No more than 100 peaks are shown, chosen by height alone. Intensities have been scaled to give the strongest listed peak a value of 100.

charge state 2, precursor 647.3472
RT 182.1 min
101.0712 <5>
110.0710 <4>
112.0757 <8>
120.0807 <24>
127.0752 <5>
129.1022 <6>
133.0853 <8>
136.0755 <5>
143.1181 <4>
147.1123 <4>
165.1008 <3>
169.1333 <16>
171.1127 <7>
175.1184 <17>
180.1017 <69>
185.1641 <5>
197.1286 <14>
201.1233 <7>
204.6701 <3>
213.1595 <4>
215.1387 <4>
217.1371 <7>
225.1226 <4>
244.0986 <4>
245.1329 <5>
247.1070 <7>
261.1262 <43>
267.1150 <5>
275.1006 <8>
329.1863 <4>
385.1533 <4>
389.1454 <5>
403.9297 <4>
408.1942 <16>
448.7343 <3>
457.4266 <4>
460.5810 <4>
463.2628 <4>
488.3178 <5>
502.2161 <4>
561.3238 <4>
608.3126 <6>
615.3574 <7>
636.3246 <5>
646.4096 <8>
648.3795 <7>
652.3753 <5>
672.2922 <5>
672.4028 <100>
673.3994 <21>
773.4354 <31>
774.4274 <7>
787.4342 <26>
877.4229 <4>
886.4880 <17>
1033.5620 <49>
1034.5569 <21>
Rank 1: IM[Oxidation]FVDPSLTVR
Conf.: fairly confident
Next best: none
Mods: oxidation on M2; Calculated mass: 1292.6799 Da; Backbone bonds with an ion: 6 of 10; Precursor neutral mass: 1292.680 Da; Residues whose order the peaks leave open: I1-M2, P6-S7, L8-V10
Ion assignments: 120.08 [imm(F)], 175.12 [y1], 197.13 [b2-CH4SO], 201.12 [int SL], 215.14 [int LT], 261.13 [b2], 408.19 [b3], 488.32 [y4], 672.40 [y6], 787.43 [y7], 1033.56 [y9], 1034.56 [y9 13C]

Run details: This sample is of Homo sapiens origin. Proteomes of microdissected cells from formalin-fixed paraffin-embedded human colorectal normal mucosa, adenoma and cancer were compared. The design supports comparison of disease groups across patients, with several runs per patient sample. Sample details: material: colorectal tissue, microdissected cells (FFPE); clinical group: adenoma. Fragmentation mode: HCD.